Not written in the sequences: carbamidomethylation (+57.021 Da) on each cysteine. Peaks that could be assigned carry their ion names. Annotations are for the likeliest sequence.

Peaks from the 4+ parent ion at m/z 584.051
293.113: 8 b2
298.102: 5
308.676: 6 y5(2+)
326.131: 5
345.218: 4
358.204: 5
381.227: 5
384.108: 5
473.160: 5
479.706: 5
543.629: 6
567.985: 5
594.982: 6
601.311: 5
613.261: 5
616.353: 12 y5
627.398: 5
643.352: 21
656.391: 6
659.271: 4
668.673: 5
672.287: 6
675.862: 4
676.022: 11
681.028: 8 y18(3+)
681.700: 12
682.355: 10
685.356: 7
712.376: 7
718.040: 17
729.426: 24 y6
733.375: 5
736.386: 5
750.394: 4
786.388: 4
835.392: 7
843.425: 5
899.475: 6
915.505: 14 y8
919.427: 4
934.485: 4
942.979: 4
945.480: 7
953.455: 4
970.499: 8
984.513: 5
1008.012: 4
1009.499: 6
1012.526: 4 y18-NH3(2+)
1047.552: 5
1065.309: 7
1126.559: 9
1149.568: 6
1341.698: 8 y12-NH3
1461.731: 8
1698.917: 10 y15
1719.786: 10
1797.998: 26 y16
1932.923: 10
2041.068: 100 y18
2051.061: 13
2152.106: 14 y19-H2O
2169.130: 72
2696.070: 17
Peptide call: YENEVALRQSVEADIN(deam)GLRR
Probability correct: 35%
Runners-up: something else, 65%

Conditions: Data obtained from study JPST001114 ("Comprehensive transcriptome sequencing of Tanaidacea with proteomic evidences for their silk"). Organism of origin: Zeuxo ezoensis. Silk dissolved in 6 M guanidine hydrochloride, digested; 200 ng peptides analysed by LC-MS/MS on a timsTOF Pro. Enzyme: trypsin. The spectra were recorded on timsTOF Pro.